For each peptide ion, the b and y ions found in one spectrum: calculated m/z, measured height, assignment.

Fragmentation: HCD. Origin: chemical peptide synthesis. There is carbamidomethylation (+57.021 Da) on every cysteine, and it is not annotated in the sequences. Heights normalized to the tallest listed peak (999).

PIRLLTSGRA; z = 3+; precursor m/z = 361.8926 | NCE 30
184.126 60 b3^2+
211.144 20 b2
240.668 90 b4^2+
246.132 30 y5^2+
297.210 60 b5^2+
303.178 100 y3
367.245 160 b3
390.210 410 y4
437.267 230 y8^2+
480.329 160 b4
491.257 460 y5
493.809 999 y9^2+
593.413 90 b5
604.341 60 y6
717.425 50 y7

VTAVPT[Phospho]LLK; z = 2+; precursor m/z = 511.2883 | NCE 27
147.113 40 y1
201.123 490 b2
260.197 20 y2
272.160 190 b3
326.177 30 y5^2+
371.229 90 b4
373.281 40 y3
375.712 20 y6^2+
461.754 90 y8^2+
651.348 609 y5
750.416 220 y6
821.453 999 y7
922.501 360 y8

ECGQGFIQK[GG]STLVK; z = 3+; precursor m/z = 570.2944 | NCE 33
147.113 949 y1
246.181 450 y2
359.265 170 y3
395.245 210 y6^2+
460.313 330 y4
515.816 140 y8^2+
532.182 130 b5
547.345 809 y5
679.250 210 b6
789.483 999 y6
917.541 799 y7
1030.625 420 y8

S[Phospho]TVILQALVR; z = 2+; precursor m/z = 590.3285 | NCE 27
175.119 90 y1
269.053 40 b2
274.187 80 y2
350.229 20 y6^2+
368.122 310 b3
387.271 60 y3
406.771 30 y7^2+
456.305 30 y8^2+
458.309 180 y4
481.206 60 b4
586.367 440 y5
699.451 879 y6
812.535 999 y7
911.604 110 y8

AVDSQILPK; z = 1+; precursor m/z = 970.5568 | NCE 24
244.166 70 y2
357.250 240 y3
470.334 110 y4
501.230 180 b5
614.314 689 b6
685.424 280 y6
727.398 999 b7
800.451 40 y7
824.451 30 b8

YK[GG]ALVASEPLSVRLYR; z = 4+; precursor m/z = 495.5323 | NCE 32
136.074 40 immonium Y
175.119 50 y1
335.206 90 y8^3+
353.722 10 y5^2+
397.238 60 y6^2+
406.208 20 b2
453.780 90 y7^2+
477.246 50 b3
502.306 999 y8^2+
566.827 120 y9^2+
590.330 200 b4
602.337 10 b15^3+
610.343 490 y10^2+
637.343 90 b11^2+
645.862 440 y11^2+
686.877 30 b12^2+
689.398 160 b5
695.396 60 y12^2+
760.435 50 b6
847.467 30 b7

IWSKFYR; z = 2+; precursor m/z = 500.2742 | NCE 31
175.119 90 y1
300.171 120 b2
307.176 20 y4^2+
338.182 40 y2
350.692 40 y5^2+
387.203 20 b3
443.732 330 y6^2+
485.251 160 y3
613.346 140 y4
700.378 999 y5
886.457 270 y6

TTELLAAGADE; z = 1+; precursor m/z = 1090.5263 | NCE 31
203.103 190 b2
263.087 270 y2
332.145 649 b3
445.229 999 b4
462.183 290 y5
533.220 350 y6
558.313 240 b5
757.409 210 b8

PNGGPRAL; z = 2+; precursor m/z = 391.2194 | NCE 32
132.102 20 y1
212.103 120 b2
228.650 10 y4^2+
269.124 20 b3
325.672 20 b7^2+
359.240 10 y3
456.293 140 y4
513.314 80 y5
570.336 500 y6
650.337 70 b7
684.379 999 y7

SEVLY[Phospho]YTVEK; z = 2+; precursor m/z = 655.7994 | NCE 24
147.113 50 y1
217.082 849 b2
276.155 50 y2
316.150 490 b3
375.224 50 y3
429.234 80 b4
476.271 60 y4
498.228 190 y7^2+
547.762 999 y8^2+
612.283 20 y9^2+
639.335 220 y5
672.264 60 b5
835.327 20 b6
882.365 649 y6
936.375 10 b7
995.449 919 y7
1094.517 500 y8

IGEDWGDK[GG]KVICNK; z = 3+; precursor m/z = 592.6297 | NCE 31
147.113 60 y1
171.113 140 b2
261.156 90 y2
300.155 40 b3
415.182 150 b4
421.186 110 y3
502.289 110 y7^2+
534.270 100 y4
559.803 30 y8^2+
572.275 70 b9^2+
588.314 150 y9^2+
633.339 80 y5
681.353 250 y10^2+
738.867 200 y11^2+
803.388 250 y12^2+
831.899 999 y13^2+
1003.572 40 y7
1118.599 30 y8
1175.620 40 y9
1242.611 40 b10

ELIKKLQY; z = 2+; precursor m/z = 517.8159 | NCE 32
182.081 440 y1
243.134 659 b2
310.140 130 y2
340.211 30 y5^2+
356.218 60 b3
363.250 50 b6^2+
396.753 360 y6^2+
423.224 60 y3
427.279 460 b7^2+
453.295 310 y7^2+
484.313 20 b4
551.319 470 y4
612.408 100 b5
679.414 999 y5
725.492 140 b6
792.498 699 y6
853.551 90 b7
905.582 20 y7

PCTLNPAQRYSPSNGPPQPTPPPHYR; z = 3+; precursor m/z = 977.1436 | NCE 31
175.119 92 y1
258.091 333 b2
335.177 57 y5^2+
338.182 57 y2
359.138 218 b3
383.703 253 y6^2+
472.222 138 b4
572.294 103 y4
586.265 195 b5
643.836 482 y11^2+
669.347 138 y5
672.346 46 y12^2+
683.318 23 b6
766.399 539 y6
793.873 34 b14^2+
821.410 80 y15^2+
822.383 92 b15^2+
867.447 80 y7
870.910 57 b16^2+
882.414 23 b8
919.436 34 b17^2+
964.500 999 y8
983.465 69 b18^2+
1024.508 46 y18^2+
1038.515 34 b9
1082.516 23 b20^2+
1088.538 34 y19^2+
1092.558 69 y9
1124.056 80 y20^2+
1172.583 769 y21^2+
1189.611 436 y10
1201.578 23 b10
1229.604 276 y22^2+
1286.146 149 y23^2+
1286.664 218 y11
1288.610 149 b11
1296.624 80 b24^2+
1336.670 253 y24^2+
1343.686 57 y12
1416.685 57 y25^2+
1586.738 57 b14
1641.813 34 y15
1643.760 126 b15
1891.909 23 y17

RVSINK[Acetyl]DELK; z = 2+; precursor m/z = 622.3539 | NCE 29
147.113 410 y1
256.177 40 b2
260.197 400 y2
343.209 30 b3
370.724 100 b6^2+
389.239 160 y3
428.238 120 b7^2+
456.293 100 b4
492.759 90 b8^2+
504.266 50 y4
549.301 10 b9^2+
570.336 130 b5
674.372 30 y5
740.441 160 b6
788.415 20 y6
855.468 579 b7
984.511 999 b8
988.531 40 y8
1087.599 20 y9
1097.595 470 b9